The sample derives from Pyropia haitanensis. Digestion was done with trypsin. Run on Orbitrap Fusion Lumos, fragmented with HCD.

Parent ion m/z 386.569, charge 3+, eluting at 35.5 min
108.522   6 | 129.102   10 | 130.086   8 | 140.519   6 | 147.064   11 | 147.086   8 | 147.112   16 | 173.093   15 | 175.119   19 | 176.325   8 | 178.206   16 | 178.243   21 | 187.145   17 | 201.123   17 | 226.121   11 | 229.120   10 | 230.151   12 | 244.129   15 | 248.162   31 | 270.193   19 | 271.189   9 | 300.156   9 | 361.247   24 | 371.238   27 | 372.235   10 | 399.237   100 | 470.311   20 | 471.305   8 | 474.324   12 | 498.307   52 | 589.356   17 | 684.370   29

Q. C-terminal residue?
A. That is lysine (K).

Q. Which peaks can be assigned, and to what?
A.
147.112,y1 +K
248.162,y2 +T
361.247,y3 +L
474.324,y4 +I
589.356,y5 +D
270.193,b2 +RL
399.237,b3 +E
498.307,b4 +V
684.370,b6 +AD
129.102,y1-H2O
130.086,y1-NH3
230.151,y2-H2O
371.238,a3
470.311,a4
201.123,int EV-CO
229.120,int EV
300.156,int EVA

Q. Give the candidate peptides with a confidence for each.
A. RLEVADILTK (confidence 99%)

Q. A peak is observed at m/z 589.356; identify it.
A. What appears at m/z 589.356 is y5, namely the last 5 residues (DILTK), charge 1+.